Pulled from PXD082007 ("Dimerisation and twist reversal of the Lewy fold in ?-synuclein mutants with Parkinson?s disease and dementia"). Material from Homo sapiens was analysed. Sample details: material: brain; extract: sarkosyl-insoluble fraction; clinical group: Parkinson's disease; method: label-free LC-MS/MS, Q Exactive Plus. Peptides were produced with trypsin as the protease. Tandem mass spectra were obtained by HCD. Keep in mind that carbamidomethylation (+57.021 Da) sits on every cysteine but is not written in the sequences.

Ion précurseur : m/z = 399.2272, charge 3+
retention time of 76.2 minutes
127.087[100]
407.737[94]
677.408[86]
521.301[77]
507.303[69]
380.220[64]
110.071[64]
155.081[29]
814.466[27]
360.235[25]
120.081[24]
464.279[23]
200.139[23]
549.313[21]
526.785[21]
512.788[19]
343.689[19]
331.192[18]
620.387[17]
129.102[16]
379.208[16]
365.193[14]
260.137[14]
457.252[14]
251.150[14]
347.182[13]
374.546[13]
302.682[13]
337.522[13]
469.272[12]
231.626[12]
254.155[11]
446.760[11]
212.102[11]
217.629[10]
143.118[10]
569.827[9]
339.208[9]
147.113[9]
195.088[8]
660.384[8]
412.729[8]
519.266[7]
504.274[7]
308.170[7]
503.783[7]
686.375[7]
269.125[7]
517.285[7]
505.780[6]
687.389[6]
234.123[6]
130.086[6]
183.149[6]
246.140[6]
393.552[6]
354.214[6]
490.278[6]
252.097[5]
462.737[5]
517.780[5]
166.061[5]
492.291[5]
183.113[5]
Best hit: HKAGLLGLCAR
Conf.: about even
Peak labels:
127.087[100] none
407.737[94] none
677.408[86] b7
521.301[77] y10-NH3^2+
507.303[69] b5
380.220[64] none
110.071[64] immonium H
155.081[29] none
814.466[27] none
360.235[25] none
120.081[24] none
464.279[23] none
200.139[23] none
549.313[21] none
526.785[21] none
512.788[19] none
343.689[19] none
331.192[18] none
620.387[17] b6
129.102[16] none
379.208[16] none
365.193[14] none
260.137[14] y4^2+
457.252[14] y9-NH3^2+
251.150[14] none
347.182[13] none
374.546[13] none
302.682[13] none
337.522[13] none
469.272[12] none
231.626[12] none
254.155[11] b5^2+
446.760[11] none
212.102[11] none
217.629[10] none
143.118[10] none
569.827[9] none
339.208[9] b7^2+
147.113[9] none
195.088[8] none
660.384[8] b7-NH3
412.729[8] none
519.266[7] y4
504.274[7] none
308.170[7] none
503.783[7] none
686.375[7] none
269.125[7] none
517.285[7] none
505.780[6] none
687.389[6] none
234.123[6] none
130.086[6] none
183.149[6] none
246.140[6] none
393.552[6] prec-NH3^3+
354.214[6] none
490.278[6] b5-NH3
252.097[5] none
462.737[5] none
517.780[5] none
166.061[5] none
492.291[5] none
183.113[5] none